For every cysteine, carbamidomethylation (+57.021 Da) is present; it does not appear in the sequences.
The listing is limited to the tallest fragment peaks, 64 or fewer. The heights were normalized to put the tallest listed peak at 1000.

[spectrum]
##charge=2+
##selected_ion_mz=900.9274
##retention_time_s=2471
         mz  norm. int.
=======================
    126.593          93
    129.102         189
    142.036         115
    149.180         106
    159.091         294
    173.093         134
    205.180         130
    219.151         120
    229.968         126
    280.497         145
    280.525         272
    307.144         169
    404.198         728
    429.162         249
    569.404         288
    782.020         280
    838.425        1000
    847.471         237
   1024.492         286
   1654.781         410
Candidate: GYWGSNLGQPHSLPCK - about even
Measured neutral mass: 1799.840 Da
Fragment ions:
838.43,y(7)
404.20,y(3)
159.09,W immonium
129.10,y(1)-H2O
307.14,y(2)

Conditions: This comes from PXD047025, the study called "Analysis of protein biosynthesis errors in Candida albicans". Origin (species): Candida albicans. Glass-bead lysis, then 12% SDS-PAGE with 8 gel fractions per lane and in-gel tryptic digestion. C18 nanoLC with a 92 min gradient on a Q Exactive, DDA top-10 HCD. Reinjections used exclusion lists of the most abundant peptides. Experimental condition: strain: T0; genotype: wild type; material: cells; medium: YPD; time: exponential phase (OD 1.0-1.5). The digest was prepared with trypsin. Instrument = Q Exactive.